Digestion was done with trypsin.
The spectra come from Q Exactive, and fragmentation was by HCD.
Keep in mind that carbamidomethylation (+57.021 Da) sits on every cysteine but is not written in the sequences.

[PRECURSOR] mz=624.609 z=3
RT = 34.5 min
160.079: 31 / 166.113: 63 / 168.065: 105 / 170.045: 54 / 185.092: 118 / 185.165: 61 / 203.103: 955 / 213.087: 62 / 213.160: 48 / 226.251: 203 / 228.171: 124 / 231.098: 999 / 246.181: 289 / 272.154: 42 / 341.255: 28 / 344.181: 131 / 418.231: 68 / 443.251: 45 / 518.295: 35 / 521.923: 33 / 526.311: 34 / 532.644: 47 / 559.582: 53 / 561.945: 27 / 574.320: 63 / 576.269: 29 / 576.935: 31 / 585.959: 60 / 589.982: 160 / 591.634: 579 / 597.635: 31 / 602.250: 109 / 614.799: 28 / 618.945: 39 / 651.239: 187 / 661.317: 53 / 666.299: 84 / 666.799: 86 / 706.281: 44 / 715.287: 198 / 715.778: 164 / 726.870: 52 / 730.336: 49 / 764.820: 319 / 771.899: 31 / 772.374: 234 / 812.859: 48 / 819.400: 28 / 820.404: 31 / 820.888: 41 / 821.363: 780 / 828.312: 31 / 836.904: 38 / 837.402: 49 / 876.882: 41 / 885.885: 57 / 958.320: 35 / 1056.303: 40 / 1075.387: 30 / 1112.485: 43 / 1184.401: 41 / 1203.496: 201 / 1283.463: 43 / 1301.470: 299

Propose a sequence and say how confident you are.
TEIVKPESCS[+79.9663]NEGDVK
Probability: 0.95
Other possibilities: TEIVKPES[+79.9663]CSNEGDVK (0.05)
Too few site-determining ions to place the modification firmly.

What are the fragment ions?
246.181 → y2
418.231 → y4
661.317 → y6
828.312 → y7
1301.470 → y11
651.239 → y11²⁺
715.287 → y12²⁺
764.820 → y13²⁺
821.363 → y14²⁺
885.885 → y15²⁺
231.098 → b2
344.181 → b3
443.251 → b4
228.171 → y2-H2O
730.336 → y7-H3PO4
1203.496 → y11-H3PO4
1283.463 → y11-H2O
602.250 → y11-H3PO4²⁺
666.299 → y12-H3PO4²⁺
706.281 → y12-H2O²⁺
772.374 → y14-H3PO4²⁺
836.904 → y15-H3PO4²⁺
876.882 → y15-H2O²⁺
213.087 → b2-H2O
203.103 → a2
185.165 → IV-CO internal
213.160 → IV internal
341.255 → IVK internal
666.799 → y12-H3PO4²⁺+i
837.402 → y15-H3PO4²⁺+i

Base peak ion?
For m/z 231.098, the assignment is b2: the first 2 residues (TE), charge 1+.